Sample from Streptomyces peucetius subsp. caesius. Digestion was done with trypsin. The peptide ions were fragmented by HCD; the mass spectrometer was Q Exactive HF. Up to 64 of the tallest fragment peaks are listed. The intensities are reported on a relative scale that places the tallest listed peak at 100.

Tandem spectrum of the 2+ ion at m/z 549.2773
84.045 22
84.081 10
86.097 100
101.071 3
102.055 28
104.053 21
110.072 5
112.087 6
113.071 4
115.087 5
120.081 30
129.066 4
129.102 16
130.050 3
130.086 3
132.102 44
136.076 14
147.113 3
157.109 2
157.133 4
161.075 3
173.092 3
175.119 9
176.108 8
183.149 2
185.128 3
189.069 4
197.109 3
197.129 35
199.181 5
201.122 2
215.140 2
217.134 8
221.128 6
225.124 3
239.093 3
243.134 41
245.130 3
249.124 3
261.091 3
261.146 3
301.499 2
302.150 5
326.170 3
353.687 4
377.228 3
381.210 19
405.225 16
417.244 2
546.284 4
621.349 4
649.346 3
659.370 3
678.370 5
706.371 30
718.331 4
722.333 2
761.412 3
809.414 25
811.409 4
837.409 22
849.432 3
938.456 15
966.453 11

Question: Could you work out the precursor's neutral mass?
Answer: 1096.540 Da, i.e. (m/z − 1.00728) × 2.

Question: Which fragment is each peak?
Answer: 132.102 = y1 +I; 261.146 = y2 +E; 849.432 = y7; 249.124 = b2 +FT; 405.225 = b3 +R; 649.346 = b5 +PF; 706.371 = b6 +G; 353.687 = b6(2+); 837.409 = b7 +M; 966.453 = b8 +E; 243.134 = y2-H2O; 221.128 = a2; 377.228 = a3; 621.349 = a5; 678.370 = a6; 809.414 = a7; 938.456 = a8; 161.075 = internal GM-CO; 189.069 = internal GM; 217.134 = internal PF-CO; 245.130 = internal PF; 261.091 = internal ME; 302.150 = internal PFG; 84.045 = imm E-H2O; 86.097 = imm L/I; 102.055 = imm E; 104.053 = imm M; 112.087 = imm R-NH3; 120.081 = imm F

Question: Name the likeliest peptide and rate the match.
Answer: FTRPFGMEI
Assignment confidence: 0.99

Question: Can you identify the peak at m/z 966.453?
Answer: The peak at m/z 966.453 is assigned to b8, which represents the first 8 residues (FTRPFGME), charge 1+.

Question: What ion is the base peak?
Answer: m/z 86.097 = imm L/I; the immonium ion of leucine or isoleucine.

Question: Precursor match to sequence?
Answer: A theoretical m/z of 549.2761 puts the error at +2.3 ppm.

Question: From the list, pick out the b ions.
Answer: b2, b3, b5, b6, b7 and b8.